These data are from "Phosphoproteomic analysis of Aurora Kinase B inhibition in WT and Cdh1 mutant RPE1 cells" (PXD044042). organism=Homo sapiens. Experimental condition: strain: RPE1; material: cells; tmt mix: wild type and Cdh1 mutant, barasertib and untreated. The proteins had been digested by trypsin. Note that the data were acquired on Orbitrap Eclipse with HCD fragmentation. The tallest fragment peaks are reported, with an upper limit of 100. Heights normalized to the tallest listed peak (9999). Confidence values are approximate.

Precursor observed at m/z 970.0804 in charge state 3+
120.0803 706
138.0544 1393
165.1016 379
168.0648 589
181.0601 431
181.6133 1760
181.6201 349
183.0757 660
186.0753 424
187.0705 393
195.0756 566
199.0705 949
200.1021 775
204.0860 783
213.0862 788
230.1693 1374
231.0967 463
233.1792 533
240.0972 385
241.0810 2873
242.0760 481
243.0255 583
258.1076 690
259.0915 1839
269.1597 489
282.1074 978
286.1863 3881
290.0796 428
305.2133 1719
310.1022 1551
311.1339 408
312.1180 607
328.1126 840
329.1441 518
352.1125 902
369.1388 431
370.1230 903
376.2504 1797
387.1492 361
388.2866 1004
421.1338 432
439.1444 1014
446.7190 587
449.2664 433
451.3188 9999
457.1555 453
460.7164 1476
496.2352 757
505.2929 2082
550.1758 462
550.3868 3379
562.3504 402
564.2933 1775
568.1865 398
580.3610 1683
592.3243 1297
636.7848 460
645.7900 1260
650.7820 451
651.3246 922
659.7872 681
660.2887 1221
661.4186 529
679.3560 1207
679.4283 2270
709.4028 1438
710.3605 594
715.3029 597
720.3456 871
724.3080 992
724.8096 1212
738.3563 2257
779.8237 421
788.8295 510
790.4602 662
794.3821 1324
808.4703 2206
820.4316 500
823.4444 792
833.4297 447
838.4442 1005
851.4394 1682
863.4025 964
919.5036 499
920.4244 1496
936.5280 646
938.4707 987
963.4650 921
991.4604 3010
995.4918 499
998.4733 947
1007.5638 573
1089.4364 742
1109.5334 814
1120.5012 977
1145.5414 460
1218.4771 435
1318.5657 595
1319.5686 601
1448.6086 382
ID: [TMTpro]-GSDSSLSGNS[Phospho]DGGEEFC[Carbamidomethyl]EEEK[TMTpro]
Est. probability: 99%
Molecular formula: C102[13C]14H181N26[15N]4O52PS
Precursor mass error: -2.0 ppm
Share of listed intensity explained: 29%
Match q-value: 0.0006
Protein's organism: Homo sapiens
Fragment annotation: y1 at 451.3188, b5 at 738.3563, b3 at 564.2933, intact tag at 305.2133, y2 at 580.3610, b6 at 851.4394, y3 at 709.4028, y4 at 838.4442, b7 at 938.4707, y5 at 998.4733, b4 at 651.3246, b5-H2O at 720.3456, b9 at 1109.5334, a6 at 823.4444, immonium F at 120.0803, a5 at 710.3605, y4-H2O at 820.4316, b8 at 995.4918, y6 at 1145.5414, b6-H2O at 833.4297, b2 at 449.2664, y2-H2O at 562.3504